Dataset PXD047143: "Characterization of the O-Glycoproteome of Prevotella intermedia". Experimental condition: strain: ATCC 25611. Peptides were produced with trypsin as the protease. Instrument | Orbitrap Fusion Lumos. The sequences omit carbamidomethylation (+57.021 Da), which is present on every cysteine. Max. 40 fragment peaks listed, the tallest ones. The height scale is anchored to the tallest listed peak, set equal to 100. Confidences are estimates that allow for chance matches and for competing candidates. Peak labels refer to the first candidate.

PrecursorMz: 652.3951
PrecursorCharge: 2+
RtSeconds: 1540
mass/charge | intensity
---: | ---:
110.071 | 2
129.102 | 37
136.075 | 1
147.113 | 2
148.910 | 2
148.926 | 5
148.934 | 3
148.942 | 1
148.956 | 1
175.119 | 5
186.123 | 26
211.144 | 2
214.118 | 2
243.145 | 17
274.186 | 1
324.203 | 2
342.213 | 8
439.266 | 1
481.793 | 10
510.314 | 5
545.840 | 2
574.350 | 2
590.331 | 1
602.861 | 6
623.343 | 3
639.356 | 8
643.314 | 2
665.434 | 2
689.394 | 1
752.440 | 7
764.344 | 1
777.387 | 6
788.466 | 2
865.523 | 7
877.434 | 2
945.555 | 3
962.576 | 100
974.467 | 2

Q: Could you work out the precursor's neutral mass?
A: Take the m/z, subtract 1.00728, multiply what remains by 2, and you get 1302.776 Da.

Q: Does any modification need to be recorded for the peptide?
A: No, nothing to report.

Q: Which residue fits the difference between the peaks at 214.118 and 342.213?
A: gap=128.095; residue=lysine (K); residue mass=128.095

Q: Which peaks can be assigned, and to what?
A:
ion	m/z
y1 +R	175.119
y2 +V	274.186
y4 +HV	510.314
y5 +E	639.356
y6 +I	752.440
y7 +L	865.523
y8 +P	962.576
y8^2	481.793
y9^2 +K	545.840
y10^2 +G	574.350
y11^2 +G	602.861
b3 +VGG	214.118
b4 +K	342.213
b5 +P	439.266
b7 +LI	665.434
y8-NH3	945.555
b4-H2O	324.203
a2	129.102
a3	186.123
int(PL)	211.144
int(GGK)	243.145
int(PLIEH)	590.331
int(PLIEHV)	689.394
imm H	110.071

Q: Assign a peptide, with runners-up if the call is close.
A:
  VGGKPLIEHVVR - 0.99